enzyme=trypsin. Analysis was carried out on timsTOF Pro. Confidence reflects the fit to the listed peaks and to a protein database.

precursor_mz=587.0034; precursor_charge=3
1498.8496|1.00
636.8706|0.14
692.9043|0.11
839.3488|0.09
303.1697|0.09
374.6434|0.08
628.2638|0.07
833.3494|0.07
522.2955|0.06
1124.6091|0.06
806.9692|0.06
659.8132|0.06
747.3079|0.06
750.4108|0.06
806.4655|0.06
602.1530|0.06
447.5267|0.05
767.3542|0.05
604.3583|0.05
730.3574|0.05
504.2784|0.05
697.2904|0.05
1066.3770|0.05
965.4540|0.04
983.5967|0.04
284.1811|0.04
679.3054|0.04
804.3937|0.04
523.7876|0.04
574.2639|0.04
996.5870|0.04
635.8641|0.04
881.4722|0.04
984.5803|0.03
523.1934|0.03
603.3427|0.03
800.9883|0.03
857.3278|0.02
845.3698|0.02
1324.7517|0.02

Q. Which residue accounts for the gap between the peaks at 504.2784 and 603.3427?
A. The observed gap, 99.0643, agrees with the residue mass of valine (V), 99.0684.

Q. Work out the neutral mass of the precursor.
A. 1757.988 Da, obtained as 3 × (m/z − 1.00728).

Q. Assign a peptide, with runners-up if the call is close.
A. FLDLMRPLGLVELSR
Confidence: 99%

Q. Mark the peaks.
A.
mz,ion
504.2784,y4
522.2955,b9^2
603.3427,y5
635.8641,y11^2
806.4655,y14^2
806.9692,y14^2 13C
983.5967,y9
1498.8496,y13

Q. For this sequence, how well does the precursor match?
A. Error in ppm: +1.2 (calculated m/z 587.0027).

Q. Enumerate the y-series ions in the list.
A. y4, y5, y9, y11, y13 and y14.

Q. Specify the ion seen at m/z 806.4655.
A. m/z 806.4655 is y14^2: the last 14 residues (LDLMRPLGLVELSR), charge 2+.